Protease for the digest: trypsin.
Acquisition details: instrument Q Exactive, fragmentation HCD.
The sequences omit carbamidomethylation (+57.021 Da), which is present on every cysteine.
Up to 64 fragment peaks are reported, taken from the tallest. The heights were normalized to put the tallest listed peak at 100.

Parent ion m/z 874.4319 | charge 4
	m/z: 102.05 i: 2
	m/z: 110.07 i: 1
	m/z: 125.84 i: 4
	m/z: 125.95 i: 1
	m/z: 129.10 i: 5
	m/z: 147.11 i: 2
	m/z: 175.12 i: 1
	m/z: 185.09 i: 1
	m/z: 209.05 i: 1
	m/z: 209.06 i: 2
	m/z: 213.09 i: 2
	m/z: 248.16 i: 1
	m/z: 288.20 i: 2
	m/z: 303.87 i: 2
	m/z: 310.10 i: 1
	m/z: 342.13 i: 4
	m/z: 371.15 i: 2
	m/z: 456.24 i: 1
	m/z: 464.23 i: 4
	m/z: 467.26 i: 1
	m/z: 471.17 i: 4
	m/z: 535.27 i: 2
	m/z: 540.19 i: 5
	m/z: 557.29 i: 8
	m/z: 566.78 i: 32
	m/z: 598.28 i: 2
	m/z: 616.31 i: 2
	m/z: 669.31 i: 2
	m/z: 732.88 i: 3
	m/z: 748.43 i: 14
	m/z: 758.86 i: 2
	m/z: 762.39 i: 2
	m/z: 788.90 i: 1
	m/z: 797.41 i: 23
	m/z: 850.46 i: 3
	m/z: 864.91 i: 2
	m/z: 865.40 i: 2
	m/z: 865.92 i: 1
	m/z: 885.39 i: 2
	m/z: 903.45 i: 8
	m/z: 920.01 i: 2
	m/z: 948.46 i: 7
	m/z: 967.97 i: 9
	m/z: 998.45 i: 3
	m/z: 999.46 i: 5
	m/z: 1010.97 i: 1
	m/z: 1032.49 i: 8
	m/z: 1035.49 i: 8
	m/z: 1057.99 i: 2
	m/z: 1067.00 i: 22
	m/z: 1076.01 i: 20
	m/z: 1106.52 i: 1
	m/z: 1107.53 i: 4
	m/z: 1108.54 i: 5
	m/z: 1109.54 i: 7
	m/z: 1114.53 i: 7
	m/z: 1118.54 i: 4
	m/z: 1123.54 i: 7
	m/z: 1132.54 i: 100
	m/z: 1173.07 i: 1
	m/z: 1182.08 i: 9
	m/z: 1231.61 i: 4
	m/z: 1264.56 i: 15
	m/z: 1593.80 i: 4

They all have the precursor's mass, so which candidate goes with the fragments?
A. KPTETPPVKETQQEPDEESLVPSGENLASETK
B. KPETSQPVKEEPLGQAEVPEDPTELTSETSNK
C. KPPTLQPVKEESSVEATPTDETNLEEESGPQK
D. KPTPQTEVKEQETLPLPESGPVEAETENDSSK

A
Ion matches (b and y): 22 for A, 3 for B, 1 for C and 1 for D.

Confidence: near certain, 99%
Peak identities:
102.05  imm(E)
129.10  y1-H2O
147.11  y1
185.09  PS internal
213.09  PD internal
248.16  y2
342.13  EPD internal
371.15  PSGE internal
456.24  b4
464.23  y4
471.17  EPDE internal
535.27  y5
557.29  b5
566.78  y11 2+
598.28  PSGENL internal
616.31  y12 2+
732.88  b13 2+
762.39  y7
788.90  b14-NH3 2+
797.41  b14 2+
850.46  b8
903.45  b16 2+
948.46  y9
967.97  b17 2+
1032.49  b18 2+
1035.49  y10
1067.00  b19-H2O 2+
1076.01  b19 2+
1114.53  y11-H2O
1123.54  b20-H2O 2+
1132.54  y11
1173.07  b21-H2O 2+
1182.08  b21 2+
1231.61  y12
1593.80  b14